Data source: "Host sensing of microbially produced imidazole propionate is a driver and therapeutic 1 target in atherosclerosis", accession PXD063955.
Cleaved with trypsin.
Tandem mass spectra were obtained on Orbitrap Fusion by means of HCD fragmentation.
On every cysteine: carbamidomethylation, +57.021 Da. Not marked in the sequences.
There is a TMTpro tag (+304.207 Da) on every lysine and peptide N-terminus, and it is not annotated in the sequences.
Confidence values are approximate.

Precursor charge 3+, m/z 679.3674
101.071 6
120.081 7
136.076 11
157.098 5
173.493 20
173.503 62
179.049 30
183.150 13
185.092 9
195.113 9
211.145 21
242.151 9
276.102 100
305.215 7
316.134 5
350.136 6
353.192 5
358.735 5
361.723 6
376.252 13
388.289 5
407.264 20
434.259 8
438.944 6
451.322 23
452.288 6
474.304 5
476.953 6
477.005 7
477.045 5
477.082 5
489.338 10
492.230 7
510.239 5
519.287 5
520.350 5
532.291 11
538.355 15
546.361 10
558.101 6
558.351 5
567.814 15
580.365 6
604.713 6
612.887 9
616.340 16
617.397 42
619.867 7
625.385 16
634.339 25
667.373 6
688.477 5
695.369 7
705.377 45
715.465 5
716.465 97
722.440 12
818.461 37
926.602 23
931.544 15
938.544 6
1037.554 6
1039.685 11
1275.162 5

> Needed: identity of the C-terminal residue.
C = cysteine.

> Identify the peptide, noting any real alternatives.
AIGAVPLIQGEYMIPC
Reliability: 0.99

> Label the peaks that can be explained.
101.071 (imm Q), 136.076 (imm Y), 179.049 (y1), 242.151 (internal-IGA), 276.102 (y2), 305.215 (cleaved tag), 350.136 (internal-GEY), 376.252 (b1), 452.288 (internal-PLIQ), 489.338 (b2), 546.361 (b3), 617.397 (b4), 716.465 (b5), 926.602 (b7), 1039.685 (b8)

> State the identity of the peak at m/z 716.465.
The peak at m/z 716.465 comes from b5, that is, the first 5 residues (AIGAV), charge 1+.

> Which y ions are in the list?
y1 and y2.